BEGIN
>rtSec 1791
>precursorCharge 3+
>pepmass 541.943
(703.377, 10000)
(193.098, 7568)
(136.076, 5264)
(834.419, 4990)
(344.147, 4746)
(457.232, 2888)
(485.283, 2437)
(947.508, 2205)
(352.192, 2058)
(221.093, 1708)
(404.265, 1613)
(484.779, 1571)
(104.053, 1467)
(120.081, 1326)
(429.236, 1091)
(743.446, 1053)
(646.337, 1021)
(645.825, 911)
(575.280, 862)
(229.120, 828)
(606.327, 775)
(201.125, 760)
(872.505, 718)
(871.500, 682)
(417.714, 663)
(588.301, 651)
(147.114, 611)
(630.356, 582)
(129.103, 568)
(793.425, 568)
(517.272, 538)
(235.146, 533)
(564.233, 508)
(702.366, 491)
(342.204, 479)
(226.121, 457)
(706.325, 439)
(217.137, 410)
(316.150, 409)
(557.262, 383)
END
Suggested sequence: GYIDDIIMPSDTRK (confidence 0.99)
Modifications: none
Chemical formula: C70H114N18O24S
Explained intensity: 76%
Bonds covered: 9 of 13
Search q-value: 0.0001
From protein: Acetyl-CoA carboxylase, carboxyltransferase component (SAMN02745219_00002, A0A1M6A4P3)
Position in protein: 474-487
Observed mass: 1622.807 Da
Order not fixed by the main ion series: G1-Y2, S10-D11, T12-R13
Ion assignments: y6 at 703.377, a2 at 193.098, imm(Y) at 136.076, y7 at 834.419, internal IDD at 344.147, internal IDDI at 457.232, y8 at 947.508, y6^2+ at 352.192, b2 at 221.093, y3 at 404.265, imm(M) at 104.053, y11^2+ at 645.825, internal ID at 229.120, y5 at 606.327, internal ID-CO at 201.125, y7^2+ at 417.714, y1 at 147.114, y1-H2O at 129.103, b5 at 564.233, y12^2+ at 702.366, internal DII at 342.204

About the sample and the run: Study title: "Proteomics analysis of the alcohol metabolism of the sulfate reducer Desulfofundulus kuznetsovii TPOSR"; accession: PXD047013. Organism of origin: Desulfofundulus sp. TPOSR. Sample conditions: strain: TPOSR (DSM 110707); genome: GCF_011393055.1; material: cells; treatment: lactate (20 mM) as electron donor; time: mid-exponential phase. The peptides come from proteins digested with trypsin. Acquisition details: instrument Orbitrap Exploris 480, fragmentation HCD.